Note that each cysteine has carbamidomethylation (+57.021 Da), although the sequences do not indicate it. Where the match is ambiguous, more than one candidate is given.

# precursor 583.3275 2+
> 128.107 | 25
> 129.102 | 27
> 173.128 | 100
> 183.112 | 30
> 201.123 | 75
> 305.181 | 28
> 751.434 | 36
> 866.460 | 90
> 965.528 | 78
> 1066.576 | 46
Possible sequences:
#1 VTVDGYIITGK [99%]
Precursor error: +1.2 ppm; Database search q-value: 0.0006; Precursor neutral mass: 1164.640 Da; Order not shown by the fragments: G5-I8, T9-K11
Peak identities: 129.102: y1-H2O, 173.128: a2, 183.112: b2-H2O, 201.123: b2, 305.181: y3, 751.434: y7, 866.460: y8, 965.528: y9, 1066.576: y10

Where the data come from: Proteins briefly run into SDS-PAGE, excised as a single band, trypsin-digested; peptides analysed by LC-MS/MS on an Orbitrap Astral. Sample conditions: material: biological traces on historical clothing; extract: SDS-PAGE single band, trypsin digest. The sample was digested using trypsin. Source instrument: Orbitrap Astral.